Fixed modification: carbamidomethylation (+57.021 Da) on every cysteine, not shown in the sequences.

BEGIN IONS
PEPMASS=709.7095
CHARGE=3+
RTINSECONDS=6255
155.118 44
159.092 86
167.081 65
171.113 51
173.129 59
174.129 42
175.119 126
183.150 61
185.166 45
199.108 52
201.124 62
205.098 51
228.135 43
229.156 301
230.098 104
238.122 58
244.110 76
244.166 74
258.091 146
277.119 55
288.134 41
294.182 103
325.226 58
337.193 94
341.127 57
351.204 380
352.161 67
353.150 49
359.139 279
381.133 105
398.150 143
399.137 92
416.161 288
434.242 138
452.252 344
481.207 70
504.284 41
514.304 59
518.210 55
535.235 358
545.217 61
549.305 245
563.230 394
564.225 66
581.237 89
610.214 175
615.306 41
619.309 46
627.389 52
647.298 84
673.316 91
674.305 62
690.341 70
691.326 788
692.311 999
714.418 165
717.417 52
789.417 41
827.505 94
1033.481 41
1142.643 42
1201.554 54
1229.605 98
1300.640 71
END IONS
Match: VGVDSYHQVSEVLSLELPR - 0.90
Modifications: none; Formula: C94H151N25O31; Error: +2.8 ppm; Protein match: uS12 prolyl 3-hydroxylase (A0A8R2GDH6); Residues: 337-355; Organism: Bombyx mori; Stretches of unproven order: V1-V9, S10-E11, E16-P18
Identified fragments:
y(1)	175.119
y(4)	514.304
y(5)	627.389
y(6)	714.418
y(7)	827.505
y(10)	1142.643
b(11)	1201.554
b(12)	1300.640

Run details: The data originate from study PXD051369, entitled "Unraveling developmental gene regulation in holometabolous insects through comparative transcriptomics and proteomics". Taxon: Bombyx mori. Recorded for this sample: material: whole animal; time: pupa, day 3 post-pupation; stage: pupa. Proteolytic enzyme: trypsin. The spectra come from Orbitrap Exploris 480, and fragmentation was by HCD.